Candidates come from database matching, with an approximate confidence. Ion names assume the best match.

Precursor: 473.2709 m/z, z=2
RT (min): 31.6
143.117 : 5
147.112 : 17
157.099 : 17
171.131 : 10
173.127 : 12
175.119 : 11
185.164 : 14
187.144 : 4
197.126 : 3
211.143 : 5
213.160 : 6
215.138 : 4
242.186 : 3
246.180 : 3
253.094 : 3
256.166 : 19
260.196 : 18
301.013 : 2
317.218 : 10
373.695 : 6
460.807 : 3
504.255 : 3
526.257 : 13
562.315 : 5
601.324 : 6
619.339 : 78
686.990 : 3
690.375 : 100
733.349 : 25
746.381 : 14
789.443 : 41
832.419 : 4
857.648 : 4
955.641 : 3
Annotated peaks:
m/z 147.112: y1
m/z 260.196: y2
m/z 317.218: y3
m/z 562.315: y6
m/z 619.339: y7
m/z 690.375: y8
m/z 789.443: y9
m/z 157.099: b2
m/z 256.166: b3
m/z 242.186: y2-18
m/z 601.324: y7-18
ID: GVVAGSGTGLK
Conf.: 0.99
Chemical formula: C40H72N12O14
Calculated mass: 944.5291 Da
Precursor mass error: -2.0 ppm
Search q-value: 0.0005
Measured neutral mass: 944.527 Da
Residues the ladder does not order: G1-V2, S6-T8

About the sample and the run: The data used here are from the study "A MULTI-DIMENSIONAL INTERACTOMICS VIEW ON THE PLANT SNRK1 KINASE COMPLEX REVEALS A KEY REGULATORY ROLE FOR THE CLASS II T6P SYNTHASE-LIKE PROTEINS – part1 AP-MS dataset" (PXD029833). Taxonomy: Arabidopsis thaliana. The protease here was trypsin.